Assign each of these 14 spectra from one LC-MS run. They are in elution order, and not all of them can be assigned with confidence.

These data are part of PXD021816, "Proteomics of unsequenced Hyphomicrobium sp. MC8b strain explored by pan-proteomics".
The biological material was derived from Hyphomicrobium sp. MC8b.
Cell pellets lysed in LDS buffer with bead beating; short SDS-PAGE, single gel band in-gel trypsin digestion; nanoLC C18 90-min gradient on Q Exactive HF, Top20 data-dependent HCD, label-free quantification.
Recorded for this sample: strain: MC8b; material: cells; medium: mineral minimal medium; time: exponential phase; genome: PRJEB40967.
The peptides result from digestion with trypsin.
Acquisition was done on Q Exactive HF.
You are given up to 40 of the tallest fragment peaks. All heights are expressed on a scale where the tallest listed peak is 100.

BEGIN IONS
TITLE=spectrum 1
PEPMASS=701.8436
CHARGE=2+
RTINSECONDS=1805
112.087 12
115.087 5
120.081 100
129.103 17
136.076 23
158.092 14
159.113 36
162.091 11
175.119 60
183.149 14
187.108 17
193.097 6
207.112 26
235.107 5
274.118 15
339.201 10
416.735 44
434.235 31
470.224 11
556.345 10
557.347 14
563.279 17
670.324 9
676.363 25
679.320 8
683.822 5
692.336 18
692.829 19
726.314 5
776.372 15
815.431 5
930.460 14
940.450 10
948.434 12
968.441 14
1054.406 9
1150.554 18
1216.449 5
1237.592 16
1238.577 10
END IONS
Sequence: FSGYDRIETGTR selected as M+1 (99%)
Labelled peaks:
120.081: F immonium
175.119: y1
416.735: y7 2+
434.235: y4
207.112: a2
676.363: y6
136.076: Y immonium
692.829: precursor-NH3 2+
692.336: precursor-H2O 2+
1150.554: y10-NH3
563.279: y5
1237.592: y11-NH3
274.118: b3-H2O
158.092: y1-NH3
930.460: y8-NH3
968.441: b8
112.087: R-NH3 immonium
940.450: a8
815.431: y7-NH3
235.107: b2
726.314: b6

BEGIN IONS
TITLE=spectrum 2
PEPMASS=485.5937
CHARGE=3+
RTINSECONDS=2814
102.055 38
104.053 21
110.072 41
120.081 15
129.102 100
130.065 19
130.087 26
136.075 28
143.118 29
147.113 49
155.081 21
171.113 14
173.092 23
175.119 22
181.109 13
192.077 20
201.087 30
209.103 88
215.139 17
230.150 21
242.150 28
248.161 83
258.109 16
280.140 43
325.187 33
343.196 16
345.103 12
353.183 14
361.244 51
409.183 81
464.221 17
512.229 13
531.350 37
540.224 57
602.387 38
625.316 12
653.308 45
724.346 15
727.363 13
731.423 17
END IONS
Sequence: AHAQ[+0.9840]MLAEAGILTK (50%); or AHAQ[+0.9840]MLAEAGIITK (50%)
These differ only by I and L, which have the same mass.
Labelled peaks (first sequence):
129.102: y1-H2O
209.103: b2
248.161: y2
409.183: b4
540.224: b5
361.244: y3
147.113: y1
653.308: b6
280.140: b3
110.072: H immonium
102.055: E immonium
602.387: y6
531.350: y5
201.087: internal AQ[+0.9840]
143.118: internal GI-CO
242.150: internal AGI
130.087: y1-NH3
173.092: internal AQ[+0.9840]-CO
104.053: M immonium
230.150: y2-H2O
731.423: y7
215.139: internal LT
258.109: internal EAG
724.346: b7
171.113: internal GI
512.229: a5
181.109: a2
625.316: a6

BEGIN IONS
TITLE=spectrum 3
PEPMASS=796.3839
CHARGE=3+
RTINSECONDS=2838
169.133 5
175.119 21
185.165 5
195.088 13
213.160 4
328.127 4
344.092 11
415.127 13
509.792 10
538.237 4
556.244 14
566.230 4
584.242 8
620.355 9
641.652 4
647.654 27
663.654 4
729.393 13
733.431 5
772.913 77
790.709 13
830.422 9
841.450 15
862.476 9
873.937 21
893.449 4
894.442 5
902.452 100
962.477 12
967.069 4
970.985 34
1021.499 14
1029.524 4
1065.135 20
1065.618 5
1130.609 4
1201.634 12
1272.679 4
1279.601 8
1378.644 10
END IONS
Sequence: unknown

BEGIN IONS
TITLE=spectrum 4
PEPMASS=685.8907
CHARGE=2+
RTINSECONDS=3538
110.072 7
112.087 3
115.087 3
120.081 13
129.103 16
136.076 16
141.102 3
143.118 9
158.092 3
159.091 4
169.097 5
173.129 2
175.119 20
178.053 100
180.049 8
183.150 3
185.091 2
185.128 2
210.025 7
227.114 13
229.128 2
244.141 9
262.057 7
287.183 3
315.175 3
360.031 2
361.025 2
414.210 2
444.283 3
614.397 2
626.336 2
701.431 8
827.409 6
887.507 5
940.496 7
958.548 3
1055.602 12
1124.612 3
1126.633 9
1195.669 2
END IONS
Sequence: SRAPAWSALIAAR selected as M+1 (99%)
Labelled peaks:
175.119: y1
227.114: b2-NH3
1055.602: y10
1126.633: y11
244.141: b2
701.431: y7
940.496: b9
827.409: b8
887.507: y8
159.091: W immonium
958.548: y9
1124.612: b11
112.087: R-NH3 immonium
287.183: a3
315.175: b3
158.092: y1-NH3
614.397: y6
1195.669: b12
229.128: y2-NH3
414.210: b8 2+

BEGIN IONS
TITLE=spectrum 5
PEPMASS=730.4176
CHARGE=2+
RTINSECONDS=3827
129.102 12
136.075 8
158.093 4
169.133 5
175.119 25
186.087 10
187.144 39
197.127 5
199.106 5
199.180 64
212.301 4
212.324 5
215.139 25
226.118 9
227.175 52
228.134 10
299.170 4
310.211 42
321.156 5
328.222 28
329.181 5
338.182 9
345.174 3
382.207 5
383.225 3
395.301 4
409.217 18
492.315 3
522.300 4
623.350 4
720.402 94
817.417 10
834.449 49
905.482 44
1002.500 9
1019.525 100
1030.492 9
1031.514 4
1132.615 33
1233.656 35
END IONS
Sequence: no reliable match

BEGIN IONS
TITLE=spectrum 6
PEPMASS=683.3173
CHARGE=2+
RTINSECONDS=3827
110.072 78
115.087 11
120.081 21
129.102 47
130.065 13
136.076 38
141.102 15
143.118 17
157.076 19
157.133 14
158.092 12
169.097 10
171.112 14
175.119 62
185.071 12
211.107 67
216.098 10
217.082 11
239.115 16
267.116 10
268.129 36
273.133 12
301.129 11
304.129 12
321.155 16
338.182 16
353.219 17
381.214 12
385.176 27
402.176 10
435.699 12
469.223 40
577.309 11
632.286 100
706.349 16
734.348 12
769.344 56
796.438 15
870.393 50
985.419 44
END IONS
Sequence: IN[-17.0265]GLDTHYMYR (75%)
Labelled peaks:
632.286: y4
110.072: H immonium
211.107: b2
175.119: y1
769.344: y5
870.393: y6
985.419: y7
469.223: y3
136.076: Y immonium
268.129: b3
385.176: y5 2+
353.219: a4
143.118: internal GL-CO
239.115: internal TH
706.349: a7
321.155: y2-NH3
338.182: y2
171.112: internal GL
435.699: y6 2+
381.214: b4
273.133: internal HY-CO
158.092: y1-NH3
734.348: b7
301.129: internal HY
217.082: internal DT
402.176: internal THY

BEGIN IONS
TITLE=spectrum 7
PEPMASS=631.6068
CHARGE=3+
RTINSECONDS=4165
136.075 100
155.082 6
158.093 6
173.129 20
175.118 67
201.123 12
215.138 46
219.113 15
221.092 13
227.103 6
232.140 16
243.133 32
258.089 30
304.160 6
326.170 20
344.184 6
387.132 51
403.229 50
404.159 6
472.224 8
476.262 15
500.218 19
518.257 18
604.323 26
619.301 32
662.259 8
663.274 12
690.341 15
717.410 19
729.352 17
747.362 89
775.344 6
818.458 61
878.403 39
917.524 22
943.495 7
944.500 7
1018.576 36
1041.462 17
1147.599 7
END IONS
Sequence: YGMPC[+57.0215]EIYMGATDVER selected as M+1 (99%)
Labelled peaks:
136.075: Y immonium
747.362: y7
175.118: y1
387.132: internal PC[+57.0215]E
403.229: y3
215.138: internal EI-CO
878.403: y8
243.133: internal EI
619.301: y5
258.089: internal PC[+57.0215]
500.218: internal PC[+57.0215]EI
518.257: y4
729.352: y7-H2O
1041.462: y9
690.341: y6
221.092: b2
158.093: y1-NH3
304.160: y2

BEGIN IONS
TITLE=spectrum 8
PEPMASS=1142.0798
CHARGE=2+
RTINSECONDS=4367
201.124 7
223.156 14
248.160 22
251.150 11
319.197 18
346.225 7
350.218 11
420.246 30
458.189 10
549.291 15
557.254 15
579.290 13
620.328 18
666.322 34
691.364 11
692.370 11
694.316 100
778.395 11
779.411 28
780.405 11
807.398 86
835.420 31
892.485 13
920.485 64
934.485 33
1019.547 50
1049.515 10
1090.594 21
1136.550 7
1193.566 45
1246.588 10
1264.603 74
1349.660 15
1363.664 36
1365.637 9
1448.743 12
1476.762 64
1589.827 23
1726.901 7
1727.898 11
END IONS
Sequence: DLGGDVHILVVGSDVGSAAETAAK selected as M+2 (55%)
Labelled peaks:
694.316: b7
807.398: b8
920.485: b9
1476.762: b15
1019.547: b10
666.322: a7
557.254: b6
892.485: a9
350.218: internal VHI
458.189: b5
201.124: a2

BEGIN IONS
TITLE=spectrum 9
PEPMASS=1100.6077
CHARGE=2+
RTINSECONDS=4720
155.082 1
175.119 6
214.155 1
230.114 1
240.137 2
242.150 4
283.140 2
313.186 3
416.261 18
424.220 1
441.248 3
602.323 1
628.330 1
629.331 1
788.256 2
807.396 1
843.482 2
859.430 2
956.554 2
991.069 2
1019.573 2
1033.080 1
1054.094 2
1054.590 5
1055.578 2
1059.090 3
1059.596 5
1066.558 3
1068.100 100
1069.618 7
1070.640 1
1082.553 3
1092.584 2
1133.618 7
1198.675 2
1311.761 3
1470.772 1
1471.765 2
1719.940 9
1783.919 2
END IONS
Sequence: AM[+15.9949]AGISANRLELLQIADAVAR selected as M+1 (90%)
Labelled peaks:
1068.100: precursor-CH4SO 2+
416.261: y4
1719.940: b17-CH4SO
1069.618: y10
175.119: y1
242.150: internal AGI
313.186: internal QIA
1066.558: b11-CH4SO
1311.761: y12
1783.919: b17
991.069: y19 2+
283.140: b4-CH4SO
1055.578: y20-H2O 2+
1198.675: y11
956.554: y9
843.482: y8
155.082: b2-CH4SO
602.323: y6

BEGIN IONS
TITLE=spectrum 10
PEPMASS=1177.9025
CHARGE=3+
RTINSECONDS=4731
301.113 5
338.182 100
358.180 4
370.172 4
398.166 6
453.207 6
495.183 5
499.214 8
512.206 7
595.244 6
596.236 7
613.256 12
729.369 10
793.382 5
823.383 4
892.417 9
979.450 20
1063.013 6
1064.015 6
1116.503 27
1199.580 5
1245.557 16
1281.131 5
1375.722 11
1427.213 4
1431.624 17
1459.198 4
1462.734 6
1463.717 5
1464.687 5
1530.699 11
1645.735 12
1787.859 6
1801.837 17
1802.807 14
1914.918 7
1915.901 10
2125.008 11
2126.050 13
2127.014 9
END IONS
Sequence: TPNGENPLM[+15.9949]YGSKPILGVDVWEHSYYIDYR selected as M+2 (95%)
Labelled peaks:
338.182: y2
1116.503: y8
979.450: y7
1431.624: y10
1801.837: y14
1245.557: y9
613.256: b6
1645.735: y12
2125.008: y17
1530.699: y11
729.369: y5
892.417: y6
499.214: b5
512.206: internal PNGEN
1914.918: y15
596.236: b6-NH3
1063.013: y17 2+
453.207: y3
595.244: b6-H2O
398.166: internal PNGE
301.113: internal NGE
358.180: internal PLM[+15.9949]
370.172: b4
823.383: b8
1427.213: y24-CH4SO 2+
1459.198: y24 2+

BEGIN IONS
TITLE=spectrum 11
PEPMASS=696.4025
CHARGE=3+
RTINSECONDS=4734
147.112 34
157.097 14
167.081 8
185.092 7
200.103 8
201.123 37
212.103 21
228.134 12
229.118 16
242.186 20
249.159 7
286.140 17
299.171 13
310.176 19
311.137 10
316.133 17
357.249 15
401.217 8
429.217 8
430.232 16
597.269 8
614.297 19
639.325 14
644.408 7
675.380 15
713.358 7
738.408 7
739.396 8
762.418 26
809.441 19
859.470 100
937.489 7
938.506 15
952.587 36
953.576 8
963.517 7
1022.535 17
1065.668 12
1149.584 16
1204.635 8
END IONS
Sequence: not identified

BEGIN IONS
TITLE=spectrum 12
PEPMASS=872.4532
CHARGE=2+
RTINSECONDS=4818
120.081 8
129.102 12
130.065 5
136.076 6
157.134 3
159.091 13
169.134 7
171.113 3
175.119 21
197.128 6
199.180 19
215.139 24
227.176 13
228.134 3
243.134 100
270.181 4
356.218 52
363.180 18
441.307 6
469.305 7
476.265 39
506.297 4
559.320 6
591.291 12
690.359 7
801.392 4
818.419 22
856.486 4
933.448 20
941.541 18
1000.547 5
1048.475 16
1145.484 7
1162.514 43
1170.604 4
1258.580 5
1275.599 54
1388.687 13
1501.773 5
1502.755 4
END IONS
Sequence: VE[+14.0157]LILNDDQVDIGMR (90%)
Labelled peaks:
243.134: b2
1275.599: y11
356.218: b3
1162.514: y10
476.265: y4
215.139: a2
818.419: y7
175.119: y1
933.448: y8
199.180: internal LI-CO
363.180: y3
1048.475: y9
1388.687: y12
227.176: internal LI
591.291: y5
690.359: y6
469.305: b4
1145.484: y10-NH3
441.307: a4
1258.580: y11-NH3
1501.773: y13
801.392: y7-NH3
171.113: internal IG
228.134: internal LN

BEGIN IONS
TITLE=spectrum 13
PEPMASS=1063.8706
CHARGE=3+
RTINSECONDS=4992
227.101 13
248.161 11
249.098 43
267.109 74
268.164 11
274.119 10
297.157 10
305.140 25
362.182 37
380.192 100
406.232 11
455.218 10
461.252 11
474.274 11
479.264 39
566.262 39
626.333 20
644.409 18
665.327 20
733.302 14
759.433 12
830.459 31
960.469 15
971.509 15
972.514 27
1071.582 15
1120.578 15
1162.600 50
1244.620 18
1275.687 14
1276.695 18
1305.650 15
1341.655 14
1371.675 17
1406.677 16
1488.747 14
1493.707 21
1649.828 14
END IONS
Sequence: EHLVFPEIDYDKVDN[+0.9840]VLGLDVIVC[+57.0215]TSAK (80%); or EHLVFPEIDYDKVDNVLGLDVIVC[+57.0215]TSAK selected as M+1 (5%)
Either deamidation, or the instrument picked a heavier isotope.
Labelled peaks (first sequence):
380.192: b3
267.109: b2
1162.600: y11
249.098: b2-H2O
566.262: y5
479.264: b4
362.182: b3-H2O
626.333: b5
665.327: y6
1276.695: y12 isotope
1275.687: y12
733.302: internal PEIDYD
227.101: internal PE
406.232: y4
461.252: b4-H2O
455.218: internal PEID

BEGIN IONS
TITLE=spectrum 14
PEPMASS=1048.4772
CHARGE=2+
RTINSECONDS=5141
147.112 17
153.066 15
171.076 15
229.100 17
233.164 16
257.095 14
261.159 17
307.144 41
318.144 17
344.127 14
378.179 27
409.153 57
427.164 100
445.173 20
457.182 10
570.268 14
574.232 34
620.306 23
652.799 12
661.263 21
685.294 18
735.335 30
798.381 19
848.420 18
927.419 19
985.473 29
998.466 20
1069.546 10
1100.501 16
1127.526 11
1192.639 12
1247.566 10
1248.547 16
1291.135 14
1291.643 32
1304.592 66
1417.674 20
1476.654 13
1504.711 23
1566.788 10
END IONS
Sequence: C[+39.9949]ISTFSIGFDHIDLEAC[+57.0215]K (75%)
Labelled peaks:
427.164: b4-H2O
1304.592: y11
307.144: y2
574.232: b5-H2O
735.335: y6
985.473: y8
378.179: y3
1504.711: y13
620.306: y5
661.263: b6-H2O
445.173: b4
1417.674: y12
848.420: y7
229.100: a2
147.112: y1
1100.501: y9
1248.547: b11
257.095: b2
344.127: b3
1476.654: b13
652.799: y11 2+
1247.566: y10
457.182: internal GFDH